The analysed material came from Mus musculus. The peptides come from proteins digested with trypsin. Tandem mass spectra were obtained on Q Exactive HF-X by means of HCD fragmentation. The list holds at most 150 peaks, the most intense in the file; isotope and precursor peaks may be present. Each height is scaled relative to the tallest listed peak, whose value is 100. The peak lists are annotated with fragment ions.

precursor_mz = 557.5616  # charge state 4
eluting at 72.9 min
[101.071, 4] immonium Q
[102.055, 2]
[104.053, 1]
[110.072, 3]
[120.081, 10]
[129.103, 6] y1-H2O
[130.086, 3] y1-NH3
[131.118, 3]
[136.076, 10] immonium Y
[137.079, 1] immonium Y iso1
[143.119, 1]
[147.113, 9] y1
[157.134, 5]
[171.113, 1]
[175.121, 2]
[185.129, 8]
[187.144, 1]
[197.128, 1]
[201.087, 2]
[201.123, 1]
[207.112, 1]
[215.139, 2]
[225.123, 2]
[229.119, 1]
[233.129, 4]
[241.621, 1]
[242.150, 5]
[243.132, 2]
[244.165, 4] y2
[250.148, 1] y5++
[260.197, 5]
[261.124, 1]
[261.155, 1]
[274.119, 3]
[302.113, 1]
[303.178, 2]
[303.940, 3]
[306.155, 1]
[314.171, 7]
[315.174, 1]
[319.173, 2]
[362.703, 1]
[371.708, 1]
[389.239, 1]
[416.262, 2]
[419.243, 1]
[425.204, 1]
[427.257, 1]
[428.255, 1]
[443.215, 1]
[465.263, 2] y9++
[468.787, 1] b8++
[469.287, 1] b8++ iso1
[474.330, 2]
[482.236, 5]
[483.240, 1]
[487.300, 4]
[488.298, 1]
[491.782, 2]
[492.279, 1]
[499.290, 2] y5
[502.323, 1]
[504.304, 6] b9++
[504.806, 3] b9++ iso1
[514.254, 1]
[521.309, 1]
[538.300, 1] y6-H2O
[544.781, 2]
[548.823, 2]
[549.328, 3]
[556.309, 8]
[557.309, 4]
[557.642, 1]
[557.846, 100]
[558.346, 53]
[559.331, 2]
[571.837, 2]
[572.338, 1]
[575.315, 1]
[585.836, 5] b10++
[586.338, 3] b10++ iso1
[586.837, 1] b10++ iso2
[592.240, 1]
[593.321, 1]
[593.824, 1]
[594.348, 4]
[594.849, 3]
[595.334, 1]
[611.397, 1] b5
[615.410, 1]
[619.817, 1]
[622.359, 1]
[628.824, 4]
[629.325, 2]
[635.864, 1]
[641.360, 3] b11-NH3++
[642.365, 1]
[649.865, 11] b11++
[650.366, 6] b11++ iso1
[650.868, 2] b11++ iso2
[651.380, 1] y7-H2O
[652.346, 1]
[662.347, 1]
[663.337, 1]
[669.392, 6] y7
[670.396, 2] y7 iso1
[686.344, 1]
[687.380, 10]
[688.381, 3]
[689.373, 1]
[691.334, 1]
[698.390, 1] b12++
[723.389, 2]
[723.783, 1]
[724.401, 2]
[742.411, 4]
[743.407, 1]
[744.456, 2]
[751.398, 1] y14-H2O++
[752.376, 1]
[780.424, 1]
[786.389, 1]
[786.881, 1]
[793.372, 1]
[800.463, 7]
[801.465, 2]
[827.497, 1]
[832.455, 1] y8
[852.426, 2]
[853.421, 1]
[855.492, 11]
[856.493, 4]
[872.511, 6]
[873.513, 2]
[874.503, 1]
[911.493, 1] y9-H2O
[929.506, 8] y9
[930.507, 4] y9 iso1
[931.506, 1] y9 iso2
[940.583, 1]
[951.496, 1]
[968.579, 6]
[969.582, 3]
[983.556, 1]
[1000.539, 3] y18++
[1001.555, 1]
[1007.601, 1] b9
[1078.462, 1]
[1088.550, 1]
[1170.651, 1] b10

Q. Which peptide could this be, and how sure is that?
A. KVNRIPLDAYQPYLGPGTPK
Probability: 0.99
Probably co-isolated: LAELEAALQR [z=2] - y1 175.121, b2 185.129, y2 303.178, b3 314.171, y3 416.262, b4 427.257, y4 487.300, y6 687.380, y7 800.463